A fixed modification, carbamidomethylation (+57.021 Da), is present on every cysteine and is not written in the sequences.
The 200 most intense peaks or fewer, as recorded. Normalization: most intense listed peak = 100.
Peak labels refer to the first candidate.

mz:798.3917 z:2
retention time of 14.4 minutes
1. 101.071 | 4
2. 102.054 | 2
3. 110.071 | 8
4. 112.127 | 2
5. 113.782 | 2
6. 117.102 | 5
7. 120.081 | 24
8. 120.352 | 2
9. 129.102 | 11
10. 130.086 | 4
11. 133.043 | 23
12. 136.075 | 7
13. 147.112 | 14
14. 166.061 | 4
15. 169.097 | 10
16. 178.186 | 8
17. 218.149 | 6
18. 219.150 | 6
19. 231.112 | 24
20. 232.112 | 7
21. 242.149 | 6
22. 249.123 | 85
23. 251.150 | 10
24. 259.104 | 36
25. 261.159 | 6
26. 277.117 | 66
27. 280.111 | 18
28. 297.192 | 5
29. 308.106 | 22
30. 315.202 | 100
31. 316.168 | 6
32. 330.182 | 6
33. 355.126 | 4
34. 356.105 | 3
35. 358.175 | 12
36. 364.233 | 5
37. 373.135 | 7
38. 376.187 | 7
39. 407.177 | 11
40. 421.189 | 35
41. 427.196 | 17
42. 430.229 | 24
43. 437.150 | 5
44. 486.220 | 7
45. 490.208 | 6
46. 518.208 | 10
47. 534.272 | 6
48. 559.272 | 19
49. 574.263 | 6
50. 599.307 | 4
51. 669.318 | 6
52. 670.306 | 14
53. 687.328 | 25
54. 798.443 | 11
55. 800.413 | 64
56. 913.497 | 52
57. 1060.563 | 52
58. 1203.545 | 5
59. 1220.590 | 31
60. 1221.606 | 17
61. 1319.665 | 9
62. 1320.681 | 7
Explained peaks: 315.202 = y3, 249.123 = a2, 277.117 = b2, 800.413 = y7, 913.497 = y8, 1060.563 = y9, 259.104 = b2-H2O, 421.189 = int CFL, 1220.590 = y10, 687.328 = y6, 120.081 = imm. F, 430.229 = y4, 133.043 = imm. C(cam), 308.106 = int CF, 559.272 = y5, 280.111 = int CF-CO, 147.112 = y1, 670.306 = y6-NH3, 358.175 = b3-H2O, 407.177 = int FVC, 129.102 = y1-H2O, 169.097 = int PA, 518.208 = b4-H2O, 1319.665 = y11, 376.187 = b3, 486.220 = int LQED, 373.135 = int QED, 534.272 = int CFLL, 242.149 = int LQ, 261.159 = int FL, 669.318 = y6-H2O, 218.149 = y2, 297.192 = y3-H2O, 101.071 = imm. Q, 355.126 = int QED-H2O, 130.086 = y1-NH3, 102.054 = a1
Best candidate: EFVCFLLQEDPAK
Conf.: 99%
Could also be: none found
Precursor error: -0.8 ppm
Backbone bonds with an ion: 11 of 12
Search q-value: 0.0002

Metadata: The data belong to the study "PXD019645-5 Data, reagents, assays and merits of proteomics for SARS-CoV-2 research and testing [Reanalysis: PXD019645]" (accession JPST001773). The digestion used trypsin. The measurements were made on Orbitrap Fusion Lumos.